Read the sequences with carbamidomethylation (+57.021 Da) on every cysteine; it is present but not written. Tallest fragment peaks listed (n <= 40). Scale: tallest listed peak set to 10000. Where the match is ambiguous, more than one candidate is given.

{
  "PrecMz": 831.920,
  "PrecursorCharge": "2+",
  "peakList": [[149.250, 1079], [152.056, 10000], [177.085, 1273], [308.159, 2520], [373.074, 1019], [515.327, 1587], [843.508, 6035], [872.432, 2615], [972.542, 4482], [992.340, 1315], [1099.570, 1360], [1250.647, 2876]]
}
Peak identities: y_4 515.327, y_7 843.508, y_8 972.542, y_10 1250.647, b_3-H2O 308.159
Best candidate: (-17.03)-QTISDYESQINLLR
Reliability: 0.90
PTMs: cyclisation to pyroglutamate on the N-terminus
Formula: C72H115N19O26
Monoisotopic mass: 1661.8261 Da
Backbone bonds with an ion: 4 of 13
Protein: Rootletin-like coiled-coil domain-containing protein (lfi-1, A0A5E4LWV7)
Residues: 894-907
Species: Caenorhabditis elegans
Observed mass: 1661.825 Da
Residues whose order the peaks leave open: Q1-S4, D5-Y6, S8-I10, N11-R14

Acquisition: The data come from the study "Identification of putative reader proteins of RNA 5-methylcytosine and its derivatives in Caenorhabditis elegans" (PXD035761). Species: Caenorhabditis elegans. Conditions of this sample: material: whole worm lysate, RNA bait pulldown; time: gravid adult; medium: NGM plates with E. coli HB101. Proteins were cut into peptides with trypsin. Instrument of acquisition: Q Exactive. Charge deconvolution was applied to those fragments whose charge was readable.